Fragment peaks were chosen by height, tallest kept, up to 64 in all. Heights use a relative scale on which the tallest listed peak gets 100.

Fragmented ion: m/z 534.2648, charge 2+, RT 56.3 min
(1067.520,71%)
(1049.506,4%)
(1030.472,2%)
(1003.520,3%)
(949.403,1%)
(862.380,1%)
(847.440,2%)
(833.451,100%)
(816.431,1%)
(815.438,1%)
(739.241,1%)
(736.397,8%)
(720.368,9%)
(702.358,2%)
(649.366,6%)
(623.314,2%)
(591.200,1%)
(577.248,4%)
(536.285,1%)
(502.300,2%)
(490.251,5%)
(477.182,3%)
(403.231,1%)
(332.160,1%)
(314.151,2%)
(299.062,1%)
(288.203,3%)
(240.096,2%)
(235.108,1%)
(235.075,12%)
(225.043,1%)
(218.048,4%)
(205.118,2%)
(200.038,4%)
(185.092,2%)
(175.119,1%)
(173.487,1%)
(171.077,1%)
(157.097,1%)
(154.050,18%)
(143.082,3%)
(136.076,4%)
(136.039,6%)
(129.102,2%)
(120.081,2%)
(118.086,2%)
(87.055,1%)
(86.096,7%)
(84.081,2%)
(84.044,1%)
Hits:
- SM(+15.99)PSFVDRI (0.99)
Molecular formula: C46H74N12O15S; Theoretical neutral mass: 1066.5117 Da; Error: +3.1 ppm; Explained intensity: 71%; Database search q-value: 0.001; Protein match: Ubiquitin carboxyl-terminal hydrolase 16 (USP16, Q9Y5T5); Residues: 350-358; Species: Homo sapiens; Measured neutral mass: 1066.515 Da
Marked peaks: 86.096 = immonium L/I | 120.081 = immonium F | 157.097 = internal-PS-CO | 171.077 = b2-CH4SO | 185.092 = internal-PS | 235.075 = b2 | 235.108 = internal-SF | 288.203 = y2 | 314.151 = internal-PSF-H2O | 332.160 = internal-PSF | 403.231 = y3 | 502.300 = y4 | 649.366 = y5 | 702.358 = internal-PSFVDR | 736.397 = y6 | 815.438 = y7-H2O | 816.431 = y7-NH3 | 833.451 = y7 | 1067.520 = precursor

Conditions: The sample under study is from Homo sapiens. The study characterises the HLA class I immunopeptidome of an Ewing sarcoma cell line expressing HLA-A*02:01 to find presented epitopes of the tumour-associated antigen LOXHD1. Cells were analysed before and after interferon gamma exposure, and the eluted peptides were fractionated into pools before LC-MS. Conditions of this sample: run type: fraction series; strain: SK-N-MC expressing HLA-A*02:01; material: cells; health: Ewing sarcoma; treatment: untreated; extract: HLA class I peptides (bb7.2 immunoprecipitation); fraction: 5. The samples were not digested with a protease. Instrument used: Orbitrap Fusion.